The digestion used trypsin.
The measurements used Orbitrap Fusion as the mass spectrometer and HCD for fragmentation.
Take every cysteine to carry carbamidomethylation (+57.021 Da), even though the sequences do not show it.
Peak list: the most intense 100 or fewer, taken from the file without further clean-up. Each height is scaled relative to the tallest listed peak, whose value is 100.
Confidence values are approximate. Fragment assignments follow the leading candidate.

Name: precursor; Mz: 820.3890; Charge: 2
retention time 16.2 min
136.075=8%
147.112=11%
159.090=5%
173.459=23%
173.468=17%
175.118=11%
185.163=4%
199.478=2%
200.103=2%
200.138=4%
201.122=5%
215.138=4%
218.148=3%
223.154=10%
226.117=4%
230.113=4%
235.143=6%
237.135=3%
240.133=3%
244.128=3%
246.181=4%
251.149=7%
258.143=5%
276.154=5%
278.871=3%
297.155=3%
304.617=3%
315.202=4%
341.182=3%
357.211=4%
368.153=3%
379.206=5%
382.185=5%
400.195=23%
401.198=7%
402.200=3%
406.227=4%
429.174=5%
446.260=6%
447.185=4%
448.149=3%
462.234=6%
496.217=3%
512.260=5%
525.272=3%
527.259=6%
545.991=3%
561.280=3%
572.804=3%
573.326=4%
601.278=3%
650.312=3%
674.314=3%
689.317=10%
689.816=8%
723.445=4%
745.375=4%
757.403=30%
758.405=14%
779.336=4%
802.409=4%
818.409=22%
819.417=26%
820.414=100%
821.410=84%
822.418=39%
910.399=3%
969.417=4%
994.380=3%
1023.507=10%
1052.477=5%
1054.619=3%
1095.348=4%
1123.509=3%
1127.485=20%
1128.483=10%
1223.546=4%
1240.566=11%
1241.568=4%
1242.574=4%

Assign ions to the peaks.
147.112 -> y1 +K; 218.148 -> y2 +A; 406.227 -> y4 +ST; 969.417 -> y9; 1127.485 -> y11 +GT; 1240.566 -> y12 +L; 689.317 -> y13++ +H; 400.195 -> b3 +YVH; 200.138 -> y2-H2O; 201.122 -> y2-NH3; 1223.546 -> y12-NH3; 382.185 -> b3-H2O; 235.143 -> a2; 136.075 -> imm. Y; 401.198 -> b3 M+1; 402.200 -> b3 M+2; 689.816 -> y13++ M+1; 1128.483 -> y11 M+1; 1241.568 -> y12 M+1; 1242.574 -> y12 M+2

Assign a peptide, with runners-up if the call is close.
* YVHLGTGNYNDSTAK: confident

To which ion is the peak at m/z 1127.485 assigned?
m/z 1127.485 corresponds to y11, i.e. the last 11 residues (GTGNYNDSTAK), charge 1+.